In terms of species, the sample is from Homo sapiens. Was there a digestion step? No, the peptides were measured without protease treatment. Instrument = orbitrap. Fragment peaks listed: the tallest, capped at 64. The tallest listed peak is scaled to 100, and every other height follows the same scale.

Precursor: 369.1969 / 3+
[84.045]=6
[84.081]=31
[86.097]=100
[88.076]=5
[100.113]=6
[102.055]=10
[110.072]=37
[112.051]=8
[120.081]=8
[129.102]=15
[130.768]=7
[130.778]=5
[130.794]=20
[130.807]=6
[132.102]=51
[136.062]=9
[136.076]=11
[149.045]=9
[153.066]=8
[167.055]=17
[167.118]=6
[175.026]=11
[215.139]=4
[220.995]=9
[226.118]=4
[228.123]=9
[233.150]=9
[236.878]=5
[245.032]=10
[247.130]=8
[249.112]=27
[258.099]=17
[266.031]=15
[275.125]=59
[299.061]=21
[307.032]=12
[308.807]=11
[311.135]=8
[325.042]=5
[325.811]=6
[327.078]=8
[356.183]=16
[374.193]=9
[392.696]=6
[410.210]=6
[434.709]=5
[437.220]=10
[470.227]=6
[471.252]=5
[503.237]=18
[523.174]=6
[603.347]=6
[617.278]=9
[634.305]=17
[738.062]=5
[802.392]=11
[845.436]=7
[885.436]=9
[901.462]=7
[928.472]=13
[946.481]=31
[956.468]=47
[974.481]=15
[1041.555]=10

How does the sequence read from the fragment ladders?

Since the precursor at m/z 369.1969 has charge 3+, its neutral mass is 1104.569 Da.

Reading the y ions from the C-terminus, with water plus a proton (19.018) as the start:
y1 132.102: +113.084 = L/I
y2 233.150: +101.048 = T
y? 603.347: +370.197 = a gap, not read here
How far from the last y ion to MH+? 502.23 = a gap, not read here

b fragments, read from the N-terminus, starting with one proton (1.007):
b2 275.125: +274.118 = a mass that would fit H + H
b3 374.193: +99.068 = V
b4 503.237: +129.044 = E
b5 617.278: +114.041 = N
b7 802.392: +185.114 = maybe G + K; order not shown
b9 974.481: +172.089 = maybe A + T; order not shown
Delta mass, final b ion to full peptide (MH+ minus water): 113.08 = L/I

Across the two ladders, b 802.392 to the complement of y 233.150: 71.04 = A

So far the sequence reads <274.118>VEN<185.114>ATL, with masses in place of the unread parts. L = Leu or Ile.

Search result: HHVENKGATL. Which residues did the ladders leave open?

HH accounts for the 274.118 gap (calc. 274.118).
KG accounts for the 185.114 gap (calc. 185.116).
Peptide mass: 1104.568 Da (calculated).

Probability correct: 0.99
Fragment assignments: immonium E-H2O at 84.045; immonium K-NH3 at 84.081; immonium L/I at 86.097; immonium E at 102.055; immonium H at 110.072; y1 at 132.102; y2-H2O at 215.139; y2 at 233.150; a2 at 247.130; b2 at 275.125; b3-H2O at 356.183; b3 at 374.193; b7-H2O 2+ at 392.696; b8 2+ at 437.220; b4 at 503.237; y6 at 603.347; b5 at 617.278; b7 at 802.392; a9 at 946.481; b9-H2O at 956.468; b9 at 974.481